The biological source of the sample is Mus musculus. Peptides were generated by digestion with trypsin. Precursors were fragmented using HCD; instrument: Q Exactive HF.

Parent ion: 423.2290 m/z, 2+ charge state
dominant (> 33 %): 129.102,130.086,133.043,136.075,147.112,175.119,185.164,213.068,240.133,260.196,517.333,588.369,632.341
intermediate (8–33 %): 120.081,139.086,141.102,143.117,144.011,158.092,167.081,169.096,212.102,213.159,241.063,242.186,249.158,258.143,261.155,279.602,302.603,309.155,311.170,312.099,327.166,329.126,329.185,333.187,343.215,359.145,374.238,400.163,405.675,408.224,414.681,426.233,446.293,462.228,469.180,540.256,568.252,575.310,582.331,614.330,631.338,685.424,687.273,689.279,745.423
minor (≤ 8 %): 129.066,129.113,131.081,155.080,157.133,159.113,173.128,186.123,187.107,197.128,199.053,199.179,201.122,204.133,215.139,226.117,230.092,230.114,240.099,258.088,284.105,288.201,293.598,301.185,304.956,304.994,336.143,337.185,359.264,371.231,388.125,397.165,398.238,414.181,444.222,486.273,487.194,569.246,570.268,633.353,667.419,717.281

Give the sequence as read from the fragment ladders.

The neutral mass calculated from the precursor m/z 423.2290 and charge 2+ is 844.443 Da.

y ladder from the C-terminus, baseline water + proton = 19.018:
y1 147.112: +128.094 = K
y2 260.196: +113.084 = L/I
y3 359.264: +99.068 = V
y4 446.293: +87.029 = S
y5 517.333: +71.040 = A
y6 588.369: +71.036 = A
y7 685.424: +97.055 = P
MH+ - last y ion: 160.03 = C(+57.02)

The b ladder begins at 1.007 (a proton) and is read from the N-terminus:
b2 258.088: +257.081 = a gap that fits C(+57.02) + P (order open)
b3 329.126: +71.038 = A
b4 400.163: +71.037 = A
b5 487.194: +87.031 = S
From the last b ion up to MH+ less water: 340.25 = an open gap

The matched sequence, C(cam)PAASVLK, has a theoretical mass of 844.448 Da. The masses do not tell L from I, so that choice is not read from the ladders.

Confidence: 99%
Explained peaks:
129.102: y1-H2O
130.086: y1-NH3
133.043: a1
147.112: y1
212.102: AAS-H2O internal
215.139: y4-NH3²⁺
230.092: a2
230.114: AAS internal
240.133: PAA internal
242.186: y2-H2O
258.088: b2
258.143: ASV internal
260.196: y2
327.166: PAAS internal
329.126: b3
343.215: y7²⁺
359.264: y3
371.231: ASVL internal
400.163: b4
426.233: PAASV internal
446.293: y4
469.180: b5-H2O
487.194: b5
517.333: y5
568.252: b6-H2O
588.369: y6
685.424: y7